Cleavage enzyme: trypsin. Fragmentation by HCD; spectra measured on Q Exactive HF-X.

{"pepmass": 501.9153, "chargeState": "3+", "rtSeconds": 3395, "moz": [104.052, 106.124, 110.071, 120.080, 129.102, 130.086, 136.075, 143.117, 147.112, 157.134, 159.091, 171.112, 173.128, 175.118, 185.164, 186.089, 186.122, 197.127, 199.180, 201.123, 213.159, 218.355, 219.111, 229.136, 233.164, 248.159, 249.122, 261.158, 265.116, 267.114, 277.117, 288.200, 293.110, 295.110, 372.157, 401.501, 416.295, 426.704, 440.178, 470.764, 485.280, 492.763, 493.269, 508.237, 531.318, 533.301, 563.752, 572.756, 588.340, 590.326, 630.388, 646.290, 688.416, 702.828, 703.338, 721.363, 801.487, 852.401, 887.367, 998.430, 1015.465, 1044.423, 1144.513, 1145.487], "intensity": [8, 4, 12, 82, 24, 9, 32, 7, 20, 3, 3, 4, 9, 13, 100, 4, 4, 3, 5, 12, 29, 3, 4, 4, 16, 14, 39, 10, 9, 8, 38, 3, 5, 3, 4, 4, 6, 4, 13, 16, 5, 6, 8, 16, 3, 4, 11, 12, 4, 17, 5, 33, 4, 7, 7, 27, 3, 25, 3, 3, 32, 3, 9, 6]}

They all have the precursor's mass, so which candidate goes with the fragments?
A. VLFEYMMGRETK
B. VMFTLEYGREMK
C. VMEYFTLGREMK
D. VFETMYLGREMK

Which one? A, VLFEYMMGRETK.

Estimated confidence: 99%
Marked peaks:
* 147.11 = y1+ +K
* 248.16 = y2+ +T
* 533.30 = y4+ +RE
* 590.33 = y5+ +G
* 721.36 = y6+ +M
* 852.40 = y7+ +M
* 426.70 = y7++
* 1015.47 = y8+ +Y
* 508.24 = y8++
* 1144.51 = y9+ +E
* 572.76 = y9++
* 646.29 = y10++ +F
* 702.83 = y11++ +L
* 213.16 = b2+ +VL
* 129.10 = y1-H2O+
* 130.09 = y1-NH3+
* 998.43 = y8-NH3+
* 563.75 = y9-H2O++
* 185.16 = a2+
* 233.16 = internal LF-CO
* 249.12 = internal FE-CO
* 261.16 = internal LF
* 265.12 = internal EY-CO
* 267.11 = internal YM-CO
* 277.12 = internal FE
* 293.11 = internal EY
* 295.11 = internal YM
* 440.18 = internal FEY
* 104.05 = imm(M)
* 120.08 = imm(F)
* 136.08 = imm(Y)